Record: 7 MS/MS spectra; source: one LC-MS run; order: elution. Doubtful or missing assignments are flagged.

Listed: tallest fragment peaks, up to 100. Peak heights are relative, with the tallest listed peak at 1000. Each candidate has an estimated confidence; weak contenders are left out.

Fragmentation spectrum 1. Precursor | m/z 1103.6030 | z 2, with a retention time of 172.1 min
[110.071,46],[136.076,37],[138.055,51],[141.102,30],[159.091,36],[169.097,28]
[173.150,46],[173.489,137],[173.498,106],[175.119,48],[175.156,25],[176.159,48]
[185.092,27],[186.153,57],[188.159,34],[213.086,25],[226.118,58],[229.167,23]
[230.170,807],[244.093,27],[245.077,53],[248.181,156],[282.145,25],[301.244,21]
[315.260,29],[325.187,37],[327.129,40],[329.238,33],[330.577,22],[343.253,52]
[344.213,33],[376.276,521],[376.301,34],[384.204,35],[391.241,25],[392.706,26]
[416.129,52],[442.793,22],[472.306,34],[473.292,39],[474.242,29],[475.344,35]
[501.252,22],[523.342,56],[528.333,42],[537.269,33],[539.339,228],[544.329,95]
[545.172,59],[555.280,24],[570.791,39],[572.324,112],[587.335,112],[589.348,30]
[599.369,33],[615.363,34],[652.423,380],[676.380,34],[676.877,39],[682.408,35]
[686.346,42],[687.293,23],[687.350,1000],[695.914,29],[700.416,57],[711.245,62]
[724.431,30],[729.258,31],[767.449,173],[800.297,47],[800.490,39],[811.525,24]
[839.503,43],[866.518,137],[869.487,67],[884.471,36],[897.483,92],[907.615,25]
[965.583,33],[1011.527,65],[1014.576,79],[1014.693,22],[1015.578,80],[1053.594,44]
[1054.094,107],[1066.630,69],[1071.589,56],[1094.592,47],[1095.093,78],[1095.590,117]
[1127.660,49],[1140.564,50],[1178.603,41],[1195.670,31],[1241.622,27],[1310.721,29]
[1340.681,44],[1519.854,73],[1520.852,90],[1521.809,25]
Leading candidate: (+229.16)-NK(+100.02)DPLNETVVDLYK(+229.16)
Match confidence: 90%
Mods: a TMT 6/10/11-plex tag on the N-terminus, succinylation on K2 and a TMT 6/10/11-plex tag on K14
Assigned peaks: Y immonium 136.076 | int(DP-CO) 185.092 | int(DP) 213.086 | cleaved tag 230.170 | int(NE) 244.093 | int(PLN) 325.187 | b1 344.213 | y1 376.276 | y2 539.339 | a2 544.329 | int(PLNET) 555.280 | b7(2+) 570.791 | b2 572.324 | y3 652.423 | b3 687.350 | y4 767.449 | y5 866.518 | a5 869.487 | b5 897.483 | y6 965.583 | b6 1011.527 | y7 1066.630 | prec-H2O(2+) 1094.592 | prec-NH3(2+) 1095.093 | prec-NH3(2+) 13C 1095.590 | b7 1140.564 | y8 1195.670 | b8 1241.622 | b9 1340.681 | y11 1519.854 | y11 13C 1520.852

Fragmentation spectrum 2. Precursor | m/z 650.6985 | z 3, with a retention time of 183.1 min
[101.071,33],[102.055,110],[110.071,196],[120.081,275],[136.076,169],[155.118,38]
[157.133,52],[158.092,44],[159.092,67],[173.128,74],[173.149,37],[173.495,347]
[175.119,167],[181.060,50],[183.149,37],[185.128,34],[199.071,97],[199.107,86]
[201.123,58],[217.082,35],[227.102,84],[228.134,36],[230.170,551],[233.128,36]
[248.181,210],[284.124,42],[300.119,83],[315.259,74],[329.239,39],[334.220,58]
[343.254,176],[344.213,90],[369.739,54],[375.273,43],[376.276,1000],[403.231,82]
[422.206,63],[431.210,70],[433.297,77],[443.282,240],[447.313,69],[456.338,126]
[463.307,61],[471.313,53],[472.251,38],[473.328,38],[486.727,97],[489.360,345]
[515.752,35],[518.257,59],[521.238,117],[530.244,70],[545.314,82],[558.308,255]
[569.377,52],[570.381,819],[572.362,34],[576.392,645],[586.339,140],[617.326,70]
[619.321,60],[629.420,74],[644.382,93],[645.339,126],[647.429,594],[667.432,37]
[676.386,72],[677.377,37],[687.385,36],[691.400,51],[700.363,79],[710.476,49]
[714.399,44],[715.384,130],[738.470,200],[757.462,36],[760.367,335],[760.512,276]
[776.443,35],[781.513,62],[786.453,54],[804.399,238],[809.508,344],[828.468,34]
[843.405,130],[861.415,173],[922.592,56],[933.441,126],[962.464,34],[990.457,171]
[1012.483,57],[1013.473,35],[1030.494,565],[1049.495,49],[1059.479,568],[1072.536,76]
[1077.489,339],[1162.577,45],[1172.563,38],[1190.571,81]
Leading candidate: (+229.16)-NVN(+0.98)SDTESILASLK(+229.16)
Match confidence: 99%
Mods: a TMT 6/10/11-plex tag on the N-terminus, deamidation on N3 and a TMT 6/10/11-plex tag on K14
Assigned peaks: E immonium 102.055 | cleaved tag 230.170 | b1 344.213 | y1 376.276 | int(TESI) 431.210 | b2 443.282 | y2 489.360 | b3 558.308 | y3 576.392 | y4-H2O 629.420 | b4 645.339 | y4 647.429 | b5 760.367 | y5 760.512 | b6-H2O 843.405 | b6 861.415 | a7 962.464 | b7 990.457 | a8 1049.495 | b8-H2O 1059.479 | b8 1077.489 | a9 1162.577 | b9-H2O 1172.563 | b9 1190.571

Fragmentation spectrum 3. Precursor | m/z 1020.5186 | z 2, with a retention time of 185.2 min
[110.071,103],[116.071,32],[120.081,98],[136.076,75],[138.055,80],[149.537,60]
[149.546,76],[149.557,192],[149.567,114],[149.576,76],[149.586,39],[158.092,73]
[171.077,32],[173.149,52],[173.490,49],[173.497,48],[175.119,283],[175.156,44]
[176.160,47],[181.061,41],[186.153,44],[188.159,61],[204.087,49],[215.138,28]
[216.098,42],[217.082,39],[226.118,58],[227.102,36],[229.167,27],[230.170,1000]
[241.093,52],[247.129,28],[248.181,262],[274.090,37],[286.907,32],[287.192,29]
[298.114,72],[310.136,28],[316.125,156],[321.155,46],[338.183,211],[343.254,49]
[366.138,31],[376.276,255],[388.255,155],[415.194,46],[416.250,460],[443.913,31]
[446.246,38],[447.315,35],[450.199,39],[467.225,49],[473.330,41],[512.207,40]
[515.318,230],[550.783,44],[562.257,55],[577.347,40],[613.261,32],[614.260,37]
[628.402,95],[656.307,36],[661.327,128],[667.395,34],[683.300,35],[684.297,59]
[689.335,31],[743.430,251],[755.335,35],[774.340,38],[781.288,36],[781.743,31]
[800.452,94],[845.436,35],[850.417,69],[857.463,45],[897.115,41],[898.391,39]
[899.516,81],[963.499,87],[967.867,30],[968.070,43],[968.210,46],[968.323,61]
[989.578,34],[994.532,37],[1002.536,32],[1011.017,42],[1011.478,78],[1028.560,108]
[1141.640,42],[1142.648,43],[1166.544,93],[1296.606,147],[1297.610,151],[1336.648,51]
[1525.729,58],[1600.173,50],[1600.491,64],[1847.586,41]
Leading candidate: (+229.16)-WVLN(+0.98)GVELTNSEEYR as its M+1 isotope
Match confidence: 90%
Mods: a TMT 6/10/11-plex tag on the N-terminus and deamidation on N4
Assigned peaks: Y immonium 136.076 | y1-NH3 158.092 | y1 175.119 | cleaved tag 230.170 | y2-NH3 321.155 | y2 338.183 | a1 388.255 | b1 416.250 | y3-NH3 450.199 | y3 467.225 | b2 515.318 | b3 628.402 | y5 683.300 | y5 13C 684.297 | b4 743.430 | b5 800.452 | y7 898.391 | b6 899.516 | prec-H2O(2+) 1011.017 | y8 1011.478 | b7 1028.560 | b8 1141.640 | b8 13C 1142.648 | y11 1296.606 | y11 13C 1297.610

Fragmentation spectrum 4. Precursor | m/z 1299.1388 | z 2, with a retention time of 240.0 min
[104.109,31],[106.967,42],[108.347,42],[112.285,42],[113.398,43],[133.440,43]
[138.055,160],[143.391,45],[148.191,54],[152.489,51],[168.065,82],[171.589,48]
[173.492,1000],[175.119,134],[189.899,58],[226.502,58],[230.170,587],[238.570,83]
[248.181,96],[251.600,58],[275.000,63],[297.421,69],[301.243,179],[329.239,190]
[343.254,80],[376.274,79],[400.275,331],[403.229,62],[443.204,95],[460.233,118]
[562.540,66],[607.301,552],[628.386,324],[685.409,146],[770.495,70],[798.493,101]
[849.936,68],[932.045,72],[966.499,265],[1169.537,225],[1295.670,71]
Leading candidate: (+229.16)-VALDGIQC(+57.02)LGGN(+0.98)GYINDFPMGR
Match confidence: 90%
Mods: a TMT 6/10/11-plex tag on the N-terminus, carbamidomethylation on C8 and deamidation on N12
Assigned peaks: y1 175.119 | cleaved tag 230.170 | a1 301.243 | b1 329.239 | b2 400.275 | y4-NH3 443.204 | y4 460.233 | y5 607.301 | b4 628.386 | b5 685.409 | a6 770.495 | b6 798.493 | y10 1169.537

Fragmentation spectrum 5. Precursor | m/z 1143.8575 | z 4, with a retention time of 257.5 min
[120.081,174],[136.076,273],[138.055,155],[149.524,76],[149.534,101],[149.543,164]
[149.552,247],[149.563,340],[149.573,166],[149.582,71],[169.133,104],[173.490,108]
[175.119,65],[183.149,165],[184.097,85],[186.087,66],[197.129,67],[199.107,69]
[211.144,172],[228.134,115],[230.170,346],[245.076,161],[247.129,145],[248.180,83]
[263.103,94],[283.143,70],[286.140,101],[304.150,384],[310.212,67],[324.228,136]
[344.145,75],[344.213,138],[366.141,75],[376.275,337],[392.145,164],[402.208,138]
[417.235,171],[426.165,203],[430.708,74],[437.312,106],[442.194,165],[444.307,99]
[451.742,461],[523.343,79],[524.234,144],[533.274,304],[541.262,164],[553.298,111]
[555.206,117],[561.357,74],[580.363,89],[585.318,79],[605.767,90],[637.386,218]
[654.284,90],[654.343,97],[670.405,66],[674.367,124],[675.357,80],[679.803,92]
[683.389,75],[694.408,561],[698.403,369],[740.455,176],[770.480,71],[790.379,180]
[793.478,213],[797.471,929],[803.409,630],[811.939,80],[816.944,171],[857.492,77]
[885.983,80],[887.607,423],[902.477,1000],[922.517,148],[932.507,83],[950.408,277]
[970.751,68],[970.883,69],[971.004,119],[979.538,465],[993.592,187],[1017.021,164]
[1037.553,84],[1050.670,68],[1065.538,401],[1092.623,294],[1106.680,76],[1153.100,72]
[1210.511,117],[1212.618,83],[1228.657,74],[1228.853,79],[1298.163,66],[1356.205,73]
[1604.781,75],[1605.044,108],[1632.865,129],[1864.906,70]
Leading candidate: (+229.16)-NPSGLVPVLENSQGQLIYESAITC(+57.02)EYLDEAYPGK(+229.16)K(+229.16) as its M+2 isotope
Match confidence: 65%
Could also be: (+229.16)-NPSGLVPVLEN(+0.98)SQGQLIYESAITC(+57.02)EYLDEAYPGK(+229.16)K(+229.16) as its M+1 isotope [15%]
Deamidation and a 13C precursor both add about 1 Da.
Assigned peaks (best match): Y immonium 136.076 | cleaved tag 230.170 | b1 344.213 | y1 376.275 | y4(2+) 444.307 | y6(2+) 561.357 | b4 585.318 | a5 670.405 | y8(2+) 683.389 | b5 698.403 | b6 797.471 | y11(2+) 885.983 | y4 887.607 | b8 993.592 | y5 1050.670 | b9 1106.680 | y18(2+) 1298.163

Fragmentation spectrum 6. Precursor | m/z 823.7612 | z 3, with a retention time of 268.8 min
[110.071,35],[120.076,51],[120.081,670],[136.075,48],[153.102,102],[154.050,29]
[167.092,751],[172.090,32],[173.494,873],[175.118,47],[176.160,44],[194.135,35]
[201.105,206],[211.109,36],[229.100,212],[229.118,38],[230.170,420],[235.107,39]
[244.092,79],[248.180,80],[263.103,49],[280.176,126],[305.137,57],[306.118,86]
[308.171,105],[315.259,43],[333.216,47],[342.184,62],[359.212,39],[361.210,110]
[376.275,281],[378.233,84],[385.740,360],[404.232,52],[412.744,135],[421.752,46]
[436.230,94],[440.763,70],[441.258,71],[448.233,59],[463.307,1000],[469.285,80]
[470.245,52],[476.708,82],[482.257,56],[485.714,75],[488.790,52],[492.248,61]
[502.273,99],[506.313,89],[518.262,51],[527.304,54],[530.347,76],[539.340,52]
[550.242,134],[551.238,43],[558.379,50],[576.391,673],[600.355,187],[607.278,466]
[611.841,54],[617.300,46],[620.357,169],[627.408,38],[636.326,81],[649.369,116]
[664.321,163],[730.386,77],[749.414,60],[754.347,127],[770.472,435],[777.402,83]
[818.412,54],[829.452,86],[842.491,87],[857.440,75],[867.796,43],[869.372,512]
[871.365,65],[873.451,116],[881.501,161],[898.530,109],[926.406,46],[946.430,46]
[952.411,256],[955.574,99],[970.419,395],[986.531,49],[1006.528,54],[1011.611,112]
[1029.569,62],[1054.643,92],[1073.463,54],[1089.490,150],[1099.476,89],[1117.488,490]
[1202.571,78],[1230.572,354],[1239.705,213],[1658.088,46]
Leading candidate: (+229.16)-MMDFDTFLPMLQH(+57.02)ISK(+229.16)
Match confidence: 90%
Mods: a TMT 6/10/11-plex tag on the N-terminus, carbamidomethylation on H13 and a TMT 6/10/11-plex tag on K16
Assigned peaks: H immonium 110.071 | F immonium 120.081 | int(PM-CO) 201.105 | int(PM) 229.100 | cleaved tag 230.170 | int(DF-CO) 235.107 | int(DF) 263.103 | int(H(+57.02)I-CO) 280.176 | int(H(+57.02)I) 308.171 | a1 333.216 | int(LPM) 342.184 | b1 361.210 | y1 376.275 | y4(2+) 385.740 | int(LQH(+57.02)) 436.230 | y5-H2O(2+) 440.763 | y5-NH3(2+) 441.258 | y2 463.307 | int(PMLQ) 470.245 | b2 492.248 | y6(2+) 506.313 | y3-H2O 558.379 | y3 576.391 | b3 607.278 | y8-NH3(2+) 611.841 | y8(2+) 620.357 | int(PMLQH(+57.02)) 664.321 | b4 754.347 | y4 770.472 | int(PMLQH(+57.02)I) 777.402 | b5 869.372 | y5-NH3 881.501 | y5 898.530 | b6-H2O 952.411 | b6 970.419 | y6 1011.611 | a7 1089.490 | b7-H2O 1099.476 | b7 1117.488 | a8 1202.571 | b8 1230.572 | y8 1239.705

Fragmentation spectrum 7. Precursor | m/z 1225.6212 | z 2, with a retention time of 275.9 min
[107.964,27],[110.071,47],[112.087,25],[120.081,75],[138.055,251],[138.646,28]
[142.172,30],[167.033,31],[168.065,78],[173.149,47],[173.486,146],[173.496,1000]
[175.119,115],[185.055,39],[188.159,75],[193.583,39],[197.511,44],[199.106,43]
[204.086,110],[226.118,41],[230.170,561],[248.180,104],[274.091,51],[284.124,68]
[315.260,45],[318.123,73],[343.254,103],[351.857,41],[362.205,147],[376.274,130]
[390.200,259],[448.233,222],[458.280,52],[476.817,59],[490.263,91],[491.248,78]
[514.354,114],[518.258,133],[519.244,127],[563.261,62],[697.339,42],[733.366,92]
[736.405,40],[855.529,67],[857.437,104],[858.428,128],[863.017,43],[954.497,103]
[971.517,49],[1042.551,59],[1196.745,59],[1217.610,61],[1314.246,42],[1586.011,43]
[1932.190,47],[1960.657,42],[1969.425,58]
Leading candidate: (+229.16)-C(+57.02)Q(+0.98)PLELAGLSFAELQDLC(+57.02)R
Match confidence: 80%
Assigned peaks: R-NH3 immonium 112.087 | F immonium 120.081 | y1 175.119 | cleaved tag 230.170 | y2-NH3 318.123 | a1 362.205 | b1 390.200 | y3 448.233 | a2 491.248 | b2 519.244 | y4 563.261 | b5 858.428 | b6 971.517 | b7 1042.551

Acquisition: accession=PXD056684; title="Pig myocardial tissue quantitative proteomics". Organism(s): Sus scrofa domesticus. The study asks how low cumulative doses of doxorubicin affect the myocardium of pigs with pre-existing left ventricular pressure overload from aortic banding. Sixteen pigs were split into control, doxorubicin, banding and banding plus doxorubicin groups, and the heart tissue was analysed by TMT10plex quantitative proteomics, with groups mixed within each multiplex run. Digest: trypsin. The fragmentation method was HCD, and the measurements were made on Orbitrap Fusion.